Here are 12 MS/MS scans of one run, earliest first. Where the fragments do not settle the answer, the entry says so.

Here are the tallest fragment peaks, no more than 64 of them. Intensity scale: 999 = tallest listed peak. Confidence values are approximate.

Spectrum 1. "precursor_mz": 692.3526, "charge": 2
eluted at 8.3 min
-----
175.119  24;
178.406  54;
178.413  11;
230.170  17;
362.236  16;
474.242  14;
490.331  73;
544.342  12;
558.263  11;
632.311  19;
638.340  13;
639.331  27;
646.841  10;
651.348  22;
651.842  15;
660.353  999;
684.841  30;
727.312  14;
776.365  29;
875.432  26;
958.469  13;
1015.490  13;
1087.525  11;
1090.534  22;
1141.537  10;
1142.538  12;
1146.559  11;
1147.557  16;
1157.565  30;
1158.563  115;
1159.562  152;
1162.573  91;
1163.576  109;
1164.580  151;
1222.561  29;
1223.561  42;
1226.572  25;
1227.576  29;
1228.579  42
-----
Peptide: (tmtpro)-GM(ox)VGSGTNNAR (highly likely)
Modifications: a TMTpro tag on the N-terminus and oxidation on M2
Source protein: 26S proteasome non-ATPase regulatory subunit 2 (PSMD2, Q13200)
Organism: Homo sapiens
Assignments: 175.12 -> y1 | 474.24 -> y4 | 632.31 -> y6 | 776.37 -> y8 | 875.43 -> y9 | 362.24 -> b1 | 558.26 -> y5-NH3 | 958.47 -> y10-CH4SO | 544.34 -> b3-CH4SO | 660.35 -> p-CH4SO 2+

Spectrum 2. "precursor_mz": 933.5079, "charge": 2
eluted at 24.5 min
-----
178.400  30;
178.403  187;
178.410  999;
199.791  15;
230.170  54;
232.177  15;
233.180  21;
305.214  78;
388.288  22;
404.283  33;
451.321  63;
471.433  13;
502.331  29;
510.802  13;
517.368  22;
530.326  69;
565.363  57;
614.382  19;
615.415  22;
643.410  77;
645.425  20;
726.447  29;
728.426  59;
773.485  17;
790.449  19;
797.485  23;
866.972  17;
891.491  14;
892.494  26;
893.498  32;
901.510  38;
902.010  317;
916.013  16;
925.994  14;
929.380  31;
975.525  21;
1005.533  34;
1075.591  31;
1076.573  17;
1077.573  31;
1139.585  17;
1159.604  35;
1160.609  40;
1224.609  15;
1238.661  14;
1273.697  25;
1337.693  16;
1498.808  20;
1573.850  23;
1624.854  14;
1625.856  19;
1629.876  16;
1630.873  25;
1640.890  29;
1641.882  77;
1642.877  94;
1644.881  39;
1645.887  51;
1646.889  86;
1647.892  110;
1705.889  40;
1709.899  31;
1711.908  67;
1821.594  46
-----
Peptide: (tmtpro)-PQLM(ox)ANYYNK(tmtpro) (highly likely)
Modifications: a TMTpro tag on the N-terminus, oxidation on M4 and a TMTpro tag on K10
Source protein: Eukaryotic translation initiation factor 3 subunit A (EIF3A, Q14152)
Organism: Homo sapiens
Assignments: 451.32 -> y1 | 565.36 -> y2 | 728.43 -> y3 | 891.49 -> y4 | 1005.53 -> y5 | 1076.57 -> y6 | 530.33 -> b2 | 643.41 -> b3 | 790.45 -> b4 | 975.53 -> b6 | 1159.60 -> y7-CH4SO | 726.45 -> b4-CH4SO | 797.49 -> b5-CH4SO | 502.33 -> a2 | 615.42 -> a3 | 901.51 -> p-CH4SO 2+ | 305.21 -> whole tag | 1160.61 -> y7-CH4SO isotope

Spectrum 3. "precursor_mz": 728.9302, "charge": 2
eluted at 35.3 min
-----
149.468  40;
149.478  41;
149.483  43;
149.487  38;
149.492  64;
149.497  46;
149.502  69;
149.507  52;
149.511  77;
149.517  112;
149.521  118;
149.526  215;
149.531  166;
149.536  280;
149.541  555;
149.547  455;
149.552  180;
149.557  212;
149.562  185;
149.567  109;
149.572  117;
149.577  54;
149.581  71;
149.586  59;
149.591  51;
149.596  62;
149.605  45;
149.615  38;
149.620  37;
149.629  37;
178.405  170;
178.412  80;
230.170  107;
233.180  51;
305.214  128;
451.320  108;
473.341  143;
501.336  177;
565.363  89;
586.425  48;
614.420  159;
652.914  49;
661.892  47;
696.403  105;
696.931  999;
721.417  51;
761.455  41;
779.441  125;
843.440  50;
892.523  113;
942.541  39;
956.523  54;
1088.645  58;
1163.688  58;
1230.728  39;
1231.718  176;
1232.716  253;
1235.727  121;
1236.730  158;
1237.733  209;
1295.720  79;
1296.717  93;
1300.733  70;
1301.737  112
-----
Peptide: (tmtpro)-PVLM(ox)MNK(tmtpro) (more likely than not)
Assignments: 451.32 -> y1 | 565.36 -> y2 | 696.40 -> y3 | 843.44 -> y4 | 956.52 -> y5 | 501.34 -> b2 | 614.42 -> b3 | 761.46 -> b4 | 779.44 -> y4-CH4SO | 892.52 -> y5-CH4SO | 942.54 -> b6-CH4SO | 473.34 -> a2 | 586.43 -> a3 | 696.93 -> p-CH4SO 2+ | 305.21 -> whole tag

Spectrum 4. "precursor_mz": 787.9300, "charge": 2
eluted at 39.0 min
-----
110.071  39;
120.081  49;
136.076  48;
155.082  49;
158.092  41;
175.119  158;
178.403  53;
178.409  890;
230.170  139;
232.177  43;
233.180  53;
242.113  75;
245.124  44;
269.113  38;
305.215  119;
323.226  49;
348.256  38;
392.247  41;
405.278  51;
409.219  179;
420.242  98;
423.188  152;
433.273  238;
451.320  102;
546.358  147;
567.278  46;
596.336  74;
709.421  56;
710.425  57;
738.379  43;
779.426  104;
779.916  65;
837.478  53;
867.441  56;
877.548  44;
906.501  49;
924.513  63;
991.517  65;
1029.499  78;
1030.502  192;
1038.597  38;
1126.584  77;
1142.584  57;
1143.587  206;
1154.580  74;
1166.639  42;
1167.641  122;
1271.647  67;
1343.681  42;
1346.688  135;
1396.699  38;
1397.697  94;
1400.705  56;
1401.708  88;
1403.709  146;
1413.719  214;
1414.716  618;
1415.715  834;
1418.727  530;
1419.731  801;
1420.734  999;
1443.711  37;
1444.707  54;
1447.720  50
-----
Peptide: (tmtpro)-QIYQSIEFSR (almost certain)
Modifications: a TMTpro tag on the N-terminus
Source protein: Eukaryotic translation initiation factor 3 subunit A (EIF3A, Q14152)
Organism: Homo sapiens
Assignments: 175.12 -> y1 | 409.22 -> y3 | 738.38 -> y6 | 1029.50 -> y8 | 1142.58 -> y9 | 433.27 -> b1 | 546.36 -> b2 | 709.42 -> b3 | 837.48 -> b4 | 924.51 -> b5 | 1166.64 -> b7 | 158.09 -> y1-NH3 | 245.12 -> y2-NH3 | 906.50 -> b5-H2O | 405.28 -> a1 | 120.08 -> immonium F | 136.08 -> immonium Y | 305.22 -> whole tag

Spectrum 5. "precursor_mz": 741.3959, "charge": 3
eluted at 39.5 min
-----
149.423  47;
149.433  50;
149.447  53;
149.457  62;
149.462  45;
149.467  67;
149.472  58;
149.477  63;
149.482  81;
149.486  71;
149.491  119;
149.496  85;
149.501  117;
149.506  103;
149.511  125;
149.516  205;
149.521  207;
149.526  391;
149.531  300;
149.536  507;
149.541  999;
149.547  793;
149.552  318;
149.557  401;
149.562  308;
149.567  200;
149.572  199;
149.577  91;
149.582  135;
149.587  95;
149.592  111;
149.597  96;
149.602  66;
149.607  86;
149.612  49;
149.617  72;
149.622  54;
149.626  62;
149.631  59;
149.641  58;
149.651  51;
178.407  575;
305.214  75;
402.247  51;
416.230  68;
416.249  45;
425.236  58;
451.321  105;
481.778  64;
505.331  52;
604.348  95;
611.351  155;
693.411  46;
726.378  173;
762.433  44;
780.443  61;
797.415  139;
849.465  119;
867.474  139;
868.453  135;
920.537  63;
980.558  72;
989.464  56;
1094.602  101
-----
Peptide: (tmtpro)-TVSTSSLNLM(ox)AADC(cam)K(tmtpro) (highly likely)
Modifications: a TMTpro tag on the N-terminus, oxidation on M10, carbamidomethylation on C14 and a TMTpro tag on K15
Source protein: SHC-transforming protein 1 (SHC1, P29353)
Organism: Homo sapiens
Assignments: 451.32 -> y1 | 611.35 -> y2 | 726.38 -> y3 | 797.42 -> y4 | 868.45 -> y5 | 505.33 -> b2 | 693.41 -> b4 | 780.44 -> b5 | 867.47 -> b6 | 980.56 -> b7 | 1094.60 -> b8 | 762.43 -> b5-H2O | 849.47 -> b6-H2O | 305.21 -> whole tag

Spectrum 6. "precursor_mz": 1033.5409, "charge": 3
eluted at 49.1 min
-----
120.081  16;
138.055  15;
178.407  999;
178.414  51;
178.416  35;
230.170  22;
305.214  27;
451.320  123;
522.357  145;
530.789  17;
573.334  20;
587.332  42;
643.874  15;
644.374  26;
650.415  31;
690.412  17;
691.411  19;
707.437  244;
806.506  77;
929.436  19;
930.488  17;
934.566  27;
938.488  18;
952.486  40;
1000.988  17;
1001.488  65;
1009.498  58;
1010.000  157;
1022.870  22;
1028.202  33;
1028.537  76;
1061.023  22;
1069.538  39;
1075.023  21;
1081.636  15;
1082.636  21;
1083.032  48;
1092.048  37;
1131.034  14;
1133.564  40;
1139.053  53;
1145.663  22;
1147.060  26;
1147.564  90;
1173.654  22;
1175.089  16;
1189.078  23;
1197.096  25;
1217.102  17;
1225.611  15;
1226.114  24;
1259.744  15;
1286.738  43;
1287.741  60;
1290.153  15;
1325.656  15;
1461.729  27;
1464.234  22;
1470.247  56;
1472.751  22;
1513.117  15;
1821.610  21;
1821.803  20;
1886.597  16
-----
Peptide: (tmtpro)-TSRPENAIIYNNNED(-h2o)FQVGQAK(tmtpro) (about even); or (tmtpro)-TSRPENAIIYNNNE(-h2o)DFQVGQAK(tmtpro) (less likely)
These differ only in where the modification sits.
Source protein: Transketolase (TKT, P29401)
Organism: Homo sapiens
Assignments (first sequence): 451.32 -> y1 | 522.36 -> y2 | 650.42 -> y3 | 707.44 -> y4 | 806.51 -> y5 | 934.57 -> y6 | 1081.64 -> y7 | 1225.61 -> y19 2+ | 530.79 -> b7 2+ | 1173.65 -> b8 | 587.33 -> b8 2+ | 1286.74 -> b9 | 643.87 -> b9 2+ | 1009.50 -> b15 2+ | 1083.03 -> b16 2+ | 1147.06 -> b17 2+ | 690.41 -> y4-NH3 | 1217.10 -> y19-NH3 2+ | 1000.99 -> b15-NH3 2+ | 1145.66 -> a8 | 120.08 -> immonium F | 305.21 -> whole tag | 1226.11 -> y19 2+ isotope | 1287.74 -> b9 isotope

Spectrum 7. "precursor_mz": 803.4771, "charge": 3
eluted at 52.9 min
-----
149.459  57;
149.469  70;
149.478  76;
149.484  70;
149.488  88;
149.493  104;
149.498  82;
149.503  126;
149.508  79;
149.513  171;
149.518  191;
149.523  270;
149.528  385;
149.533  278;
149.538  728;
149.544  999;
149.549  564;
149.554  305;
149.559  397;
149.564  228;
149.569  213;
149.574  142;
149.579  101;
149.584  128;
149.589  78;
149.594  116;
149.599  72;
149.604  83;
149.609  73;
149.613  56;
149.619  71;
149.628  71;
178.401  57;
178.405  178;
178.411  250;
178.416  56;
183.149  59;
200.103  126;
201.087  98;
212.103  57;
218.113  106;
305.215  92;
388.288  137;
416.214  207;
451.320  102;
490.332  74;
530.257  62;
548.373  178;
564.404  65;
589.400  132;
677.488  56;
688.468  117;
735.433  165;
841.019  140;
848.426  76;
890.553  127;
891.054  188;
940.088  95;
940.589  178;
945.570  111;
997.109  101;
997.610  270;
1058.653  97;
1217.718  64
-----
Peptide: NTK(tmtpro)SPLFVGK(tmtpro)VVNPTQA (highly likely)
Modifications: a TMTpro tag on K3 and a TMTpro tag on K10
Source protein: Alpha-1-antiproteinase (SERPINA1, P34955)
Organism: Bos taurus
Assignments: 218.11 -> y2 | 416.21 -> y4 | 530.26 -> y5 | 1217.72 -> y9 | 735.43 -> b4 | 945.57 -> b6 | 841.02 -> b10 2+ | 890.55 -> b11 2+ | 940.09 -> b12 2+ | 997.11 -> b13 2+ | 200.10 -> y2-H2O | 201.09 -> y2-NH3 | 305.22 -> whole tag | 891.05 -> b11 2+ isotope | 940.59 -> b12 2+ isotope

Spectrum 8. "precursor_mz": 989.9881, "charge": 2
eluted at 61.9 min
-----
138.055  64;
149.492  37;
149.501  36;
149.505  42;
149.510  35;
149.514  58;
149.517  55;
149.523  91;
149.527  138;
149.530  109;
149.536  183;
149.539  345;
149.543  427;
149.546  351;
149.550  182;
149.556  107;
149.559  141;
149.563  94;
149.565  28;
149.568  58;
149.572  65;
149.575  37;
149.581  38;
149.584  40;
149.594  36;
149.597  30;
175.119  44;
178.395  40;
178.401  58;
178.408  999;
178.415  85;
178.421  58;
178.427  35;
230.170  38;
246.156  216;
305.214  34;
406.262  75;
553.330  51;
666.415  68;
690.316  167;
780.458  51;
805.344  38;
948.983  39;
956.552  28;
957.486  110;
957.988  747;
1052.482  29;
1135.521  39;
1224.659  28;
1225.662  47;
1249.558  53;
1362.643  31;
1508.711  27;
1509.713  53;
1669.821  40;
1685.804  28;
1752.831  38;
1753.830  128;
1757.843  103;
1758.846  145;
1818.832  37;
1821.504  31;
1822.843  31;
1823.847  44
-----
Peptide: (tmtpro)-TFLNM(ox)FVDSNQDAR as its M+1 isotope (highly likely)
Modifications: a TMTpro tag on the N-terminus and oxidation on M5
Source protein: Mediator of RNA polymerase II transcription subunit 14 (MED14, O60244)
Organism: Homo sapiens
Assignments: 175.12 -> y1 | 246.16 -> y2 | 690.32 -> y6 | 805.34 -> y7 | 406.26 -> b1 | 553.33 -> b2 | 666.42 -> b3 | 780.46 -> b4 | 1508.71 -> y13-CH4SO | 1224.66 -> b8-CH4SO | 957.49 -> p-CH4SO 2+ | 305.21 -> whole tag | 957.99 -> p-CH4SO 2+ isotope | 1225.66 -> b8-CH4SO isotope | 1509.71 -> y13-CH4SO isotope

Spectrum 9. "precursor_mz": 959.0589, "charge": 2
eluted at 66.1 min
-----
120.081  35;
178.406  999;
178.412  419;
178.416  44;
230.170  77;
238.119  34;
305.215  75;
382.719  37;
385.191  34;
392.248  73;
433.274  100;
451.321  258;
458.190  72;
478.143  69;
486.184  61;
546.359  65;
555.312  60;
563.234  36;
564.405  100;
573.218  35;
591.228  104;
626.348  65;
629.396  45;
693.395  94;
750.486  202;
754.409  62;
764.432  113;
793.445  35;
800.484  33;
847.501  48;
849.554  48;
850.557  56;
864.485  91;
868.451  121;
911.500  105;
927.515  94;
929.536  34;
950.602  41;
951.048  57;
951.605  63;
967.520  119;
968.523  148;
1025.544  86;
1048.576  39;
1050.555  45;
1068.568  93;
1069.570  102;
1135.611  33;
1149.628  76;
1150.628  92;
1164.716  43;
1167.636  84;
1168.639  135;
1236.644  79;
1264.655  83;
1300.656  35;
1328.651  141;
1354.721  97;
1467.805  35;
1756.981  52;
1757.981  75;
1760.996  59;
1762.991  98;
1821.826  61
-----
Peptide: (tmtpro)-SYAQNVTVWIK(tmtpro) (almost certain)
Modifications: a TMTpro tag on the N-terminus and a TMTpro tag on K11
Source protein: Integrator complex subunit 14 (INTS14, Q96SY0)
Organism: Homo sapiens
Assignments: 451.32 -> y1 | 564.41 -> y2 | 750.49 -> y3 | 849.55 -> y4 | 950.60 -> y5 | 392.25 -> b1 | 555.31 -> b2 | 626.35 -> b3 | 754.41 -> b4 | 868.45 -> b5 | 967.52 -> b6 | 1068.57 -> b7 | 1167.64 -> b8 | 1050.56 -> b7-H2O | 1149.63 -> b8-H2O | 305.22 -> whole tag | 1069.57 -> b7 isotope | 1150.63 -> b8-H2O isotope

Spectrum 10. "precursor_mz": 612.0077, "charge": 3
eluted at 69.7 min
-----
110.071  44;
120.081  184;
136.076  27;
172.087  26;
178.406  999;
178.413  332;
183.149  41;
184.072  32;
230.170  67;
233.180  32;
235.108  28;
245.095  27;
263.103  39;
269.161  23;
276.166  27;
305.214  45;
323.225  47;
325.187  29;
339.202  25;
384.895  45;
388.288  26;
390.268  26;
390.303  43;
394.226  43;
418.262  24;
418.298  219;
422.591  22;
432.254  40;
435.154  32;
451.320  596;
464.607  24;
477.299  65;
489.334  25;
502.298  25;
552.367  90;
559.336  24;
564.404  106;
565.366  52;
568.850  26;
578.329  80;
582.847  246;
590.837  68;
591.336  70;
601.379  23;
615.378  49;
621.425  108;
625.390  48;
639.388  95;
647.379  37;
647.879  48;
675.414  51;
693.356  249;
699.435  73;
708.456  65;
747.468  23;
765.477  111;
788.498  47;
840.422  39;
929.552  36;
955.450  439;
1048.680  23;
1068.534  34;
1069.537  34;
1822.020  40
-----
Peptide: (tmtpro)-IC(cam)DFDLGSGIK(tmtpro) as its M+1 isotope (almost certain)
Modifications: a TMTpro tag on the N-terminus, carbamidomethylation on C2 and a TMTpro tag on K11
Source protein: MAP kinase-interacting serine/threonine-protein kinase 2 (MKNK2, Q9HBH9)
Organism: Homo sapiens
Assignments: 451.32 -> y1 | 564.40 -> y2 | 621.43 -> y3 | 708.46 -> y4 | 765.48 -> y5 | 418.30 -> b1 | 578.33 -> b2 | 693.36 -> b3 | 840.42 -> b4 | 955.45 -> b5 | 1068.53 -> b6 | 747.47 -> y5-H2O | 390.30 -> a1 | 120.08 -> immonium F | 305.21 -> whole tag | 1069.54 -> b6 isotope

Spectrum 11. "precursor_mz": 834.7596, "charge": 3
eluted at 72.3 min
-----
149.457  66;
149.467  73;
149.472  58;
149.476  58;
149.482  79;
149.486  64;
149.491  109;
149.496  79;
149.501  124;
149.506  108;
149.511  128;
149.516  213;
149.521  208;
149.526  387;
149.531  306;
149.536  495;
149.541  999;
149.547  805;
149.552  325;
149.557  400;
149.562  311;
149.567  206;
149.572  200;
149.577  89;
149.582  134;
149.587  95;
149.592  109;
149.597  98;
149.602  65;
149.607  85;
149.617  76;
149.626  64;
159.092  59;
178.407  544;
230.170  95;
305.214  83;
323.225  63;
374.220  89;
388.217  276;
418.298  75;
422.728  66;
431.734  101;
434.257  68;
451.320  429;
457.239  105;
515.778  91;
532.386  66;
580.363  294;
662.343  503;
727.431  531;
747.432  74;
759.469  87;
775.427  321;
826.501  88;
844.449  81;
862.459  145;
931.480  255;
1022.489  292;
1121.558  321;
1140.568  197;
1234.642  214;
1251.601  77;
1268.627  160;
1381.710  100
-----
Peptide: (tmtpro)-EGGGGISC(cam)VLQD(-h2o)GC(cam)VFEK(tmtpro) (highly likely)
Modifications: a TMTpro tag on the N-terminus, carbamidomethylation on C8, dehydration on D12, carbamidomethylation on C14 and a TMTpro tag on K18
Source protein: Oxygen-dependent coproporphyrinogen-III oxidase, mitochondrial (CPOX, P36551)
Organism: Homo sapiens
Assignments: 451.32 -> y1 | 580.36 -> y2 | 727.43 -> y3 | 826.50 -> y4 | 1140.57 -> y7 | 1268.63 -> y8 | 1381.71 -> y9 | 434.26 -> b1 | 662.34 -> b5 | 775.43 -> b6 | 862.46 -> b7 | 1022.49 -> b8 | 1121.56 -> b9 | 1234.64 -> b10 | 1251.60 -> y8-NH3 | 844.45 -> b7-H2O | 747.43 -> a6 | 305.21 -> whole tag

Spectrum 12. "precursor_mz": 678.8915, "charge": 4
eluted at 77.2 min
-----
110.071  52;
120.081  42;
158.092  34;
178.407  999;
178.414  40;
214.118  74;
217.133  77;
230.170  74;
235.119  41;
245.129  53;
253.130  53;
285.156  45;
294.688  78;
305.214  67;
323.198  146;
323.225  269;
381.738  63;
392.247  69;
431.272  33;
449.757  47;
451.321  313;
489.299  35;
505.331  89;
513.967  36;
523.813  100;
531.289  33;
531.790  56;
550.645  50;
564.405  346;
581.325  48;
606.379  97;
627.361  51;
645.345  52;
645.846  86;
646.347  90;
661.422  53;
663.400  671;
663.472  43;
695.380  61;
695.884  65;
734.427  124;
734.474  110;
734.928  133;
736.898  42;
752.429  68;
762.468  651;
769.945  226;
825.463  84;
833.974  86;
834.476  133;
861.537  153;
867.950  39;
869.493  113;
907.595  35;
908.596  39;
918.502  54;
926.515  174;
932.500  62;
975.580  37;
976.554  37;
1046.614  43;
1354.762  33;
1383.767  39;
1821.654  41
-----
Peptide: (tmtpro)-NQHTLYVEVTNEAPFVLK(tmtpro) as its M+2 isotope (more likely than not)
Assignments: 451.32 -> y1 | 564.41 -> y2 | 663.47 -> y3 | 907.60 -> y5 | 449.76 -> b5 2+ | 531.29 -> b6 2+ | 645.35 -> b8 2+ | 110.07 -> immonium H | 120.08 -> immonium F | 305.21 -> whole tag | 531.79 -> b6 2+ isotope | 645.85 -> b8 2+ isotope | 646.35 -> b8 2+ 2nd isotope | 908.60 -> y5 isotope

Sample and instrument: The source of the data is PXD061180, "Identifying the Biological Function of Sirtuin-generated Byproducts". The material is from Homo sapiens. Conditions of this sample: strain: HCT116; material: cell lysate; extract: soluble fraction after 48-58 °C heat gradient; multiplexed treatments: water control, O-acetyl-ADP-ribose, ADP-ribose, nicotinamide, NAD, AMP (1 mM each). The proteins underwent trypsin digestion. MS/MS on Orbitrap Fusion Lumos, fragmentation by HCD.